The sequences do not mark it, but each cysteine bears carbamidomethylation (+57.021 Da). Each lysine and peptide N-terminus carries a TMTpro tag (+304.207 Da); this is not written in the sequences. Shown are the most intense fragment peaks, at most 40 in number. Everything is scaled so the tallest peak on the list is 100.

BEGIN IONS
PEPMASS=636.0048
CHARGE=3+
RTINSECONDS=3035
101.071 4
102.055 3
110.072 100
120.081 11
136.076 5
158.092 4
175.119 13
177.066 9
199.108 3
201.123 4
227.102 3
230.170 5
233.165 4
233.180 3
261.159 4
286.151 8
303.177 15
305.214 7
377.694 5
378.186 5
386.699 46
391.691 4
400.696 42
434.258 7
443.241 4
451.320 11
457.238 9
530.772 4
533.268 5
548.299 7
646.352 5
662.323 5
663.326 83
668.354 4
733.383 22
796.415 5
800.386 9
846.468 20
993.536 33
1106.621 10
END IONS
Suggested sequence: ENDHLFLSLTEQR
Probability correct: 99%
Formula: C77[13C]7H133N21[15N]2O27
Error: +0.5 ppm
Share of listed intensity explained: 79%
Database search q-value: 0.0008
Protein's organism: Homo sapiens
Neutral mass: 1904.993 Da
Peak assignments: 110.072 immonium H, 663.326 b3, 400.696 b4(2+), 993.536 y8, 733.383 y6, 846.468 y7, 303.177 y2, 175.119 y1, 120.081 immonium F, 1106.621 y9, 800.386 b4, 457.238 b5(2+), 286.151 y2-17, 548.299 b2, 434.258 b1, 305.214 cleaved tag, 646.352 y5, 533.268 y4, 158.092 y1-17, 261.159 internal-LF, 101.071 immonium Q, 530.772 b6(2+), 391.691 b4-18(2+), 233.165 internal-LF-28, 201.123 internal-LS, 102.055 immonium E

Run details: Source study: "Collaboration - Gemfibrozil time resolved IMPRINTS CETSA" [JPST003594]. Sample source (organism): Homo sapiens. The peptides result from digestion with trypsin. Data were collected with HCD fragmentation on Q Exactive.